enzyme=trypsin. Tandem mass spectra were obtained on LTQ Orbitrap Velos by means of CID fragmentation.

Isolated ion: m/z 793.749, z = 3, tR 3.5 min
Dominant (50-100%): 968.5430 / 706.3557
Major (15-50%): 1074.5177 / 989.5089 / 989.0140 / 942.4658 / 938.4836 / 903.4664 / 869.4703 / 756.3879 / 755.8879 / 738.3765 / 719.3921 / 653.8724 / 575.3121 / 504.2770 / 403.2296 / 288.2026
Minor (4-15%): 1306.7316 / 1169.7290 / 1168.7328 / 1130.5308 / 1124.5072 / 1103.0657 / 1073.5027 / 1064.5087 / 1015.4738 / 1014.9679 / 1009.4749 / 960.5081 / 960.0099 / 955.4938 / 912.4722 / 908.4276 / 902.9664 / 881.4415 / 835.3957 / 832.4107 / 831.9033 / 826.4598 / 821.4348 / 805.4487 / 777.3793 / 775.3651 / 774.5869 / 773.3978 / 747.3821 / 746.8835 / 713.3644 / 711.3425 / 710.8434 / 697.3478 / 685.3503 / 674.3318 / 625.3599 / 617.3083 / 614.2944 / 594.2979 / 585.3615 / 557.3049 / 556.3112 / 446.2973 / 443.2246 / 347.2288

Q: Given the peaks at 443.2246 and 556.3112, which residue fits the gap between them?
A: Gap: 113.0866 | Match: leucine or isoleucine (L/I) | Residue mass: 113.0841

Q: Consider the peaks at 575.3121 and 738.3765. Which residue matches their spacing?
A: Peak-to-peak difference 163.0644; matches tyrosine (Y), residue mass 163.0633.

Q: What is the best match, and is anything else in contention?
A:
- SGAQVIEALVPLAGMFGYATDLR | 99%

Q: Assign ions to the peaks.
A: 968.5430 b10 | 706.3557 y13 2+ | 869.4703 b9 | 504.2770 y4 | 403.2296 y3 | 756.3879 b8 | 738.3765 y6 | 755.8879 y14 2+ | 288.2026 y2 | 942.4658 y8 | 575.3121 y5 | 903.4664 y17-H2O 2+ | 1130.5308 y10 | 960.5081 y18-NH3 2+ | 556.3112 b6 | 617.3083 internal-PLAGMF | 685.3503 b7 | 960.0099 y18-H2O 2+ | 1306.7316 b14 | 697.3478 y13-H2O 2+ | 747.3821 y14-NH3 2+ | 443.2246 b5 | 912.4722 y17 2+ | 557.3049 y5-H2O | 746.8835 y14-H2O 2+ | 1073.5027 y9

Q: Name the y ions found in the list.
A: y2, y3, y4, y5, y6, y8, y9, y10, y13, y14 and y17.

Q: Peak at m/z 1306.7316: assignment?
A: What appears at m/z 1306.7316 is b14, namely the first 14 residues (SGAQVIEALVPLAG), charge 1+.

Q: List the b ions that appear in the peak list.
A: b5, b6, b7, b8, b9, b10 and b14.